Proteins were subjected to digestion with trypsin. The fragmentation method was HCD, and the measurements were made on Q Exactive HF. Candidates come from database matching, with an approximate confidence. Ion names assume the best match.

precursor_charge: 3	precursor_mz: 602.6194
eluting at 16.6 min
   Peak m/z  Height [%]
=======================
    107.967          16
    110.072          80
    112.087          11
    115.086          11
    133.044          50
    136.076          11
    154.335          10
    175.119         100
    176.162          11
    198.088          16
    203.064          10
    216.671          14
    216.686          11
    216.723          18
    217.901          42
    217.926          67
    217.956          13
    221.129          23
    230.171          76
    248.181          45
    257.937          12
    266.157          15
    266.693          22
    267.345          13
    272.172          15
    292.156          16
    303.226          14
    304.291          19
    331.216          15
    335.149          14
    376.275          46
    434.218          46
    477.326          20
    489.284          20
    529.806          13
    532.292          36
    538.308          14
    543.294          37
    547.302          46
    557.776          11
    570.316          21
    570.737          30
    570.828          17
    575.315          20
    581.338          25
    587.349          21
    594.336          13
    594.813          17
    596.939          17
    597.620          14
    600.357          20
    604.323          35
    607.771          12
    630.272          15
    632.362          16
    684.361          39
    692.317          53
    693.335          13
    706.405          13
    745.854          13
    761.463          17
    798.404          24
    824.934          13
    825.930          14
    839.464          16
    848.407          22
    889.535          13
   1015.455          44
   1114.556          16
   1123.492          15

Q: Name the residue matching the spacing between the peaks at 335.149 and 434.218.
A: Here the gap is 99.069, a match for valine (V) with its residue mass of 99.068.

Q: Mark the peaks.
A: y1 at 175.119, y2 at 335.149, y3 at 434.218, y4 at 547.302, y5 at 684.361, y6 at 798.404, y8 at 1015.455, b3 at 532.292, b4 at 692.317, b6 at 848.407, b9(2+) at 630.272, p-NH3(3+) at 596.939, imm. H at 110.072, imm. R-NH3 at 112.087, imm. C(cam) at 133.044, whole tag at 230.171

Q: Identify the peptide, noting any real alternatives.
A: {"(+229.16)-SNTC(+57.02)VGC(+57.02)NHLVC(+57.02)R": "99%"}

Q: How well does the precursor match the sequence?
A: From the calculated m/z, 602.6184, an error of +1.7 ppm follows.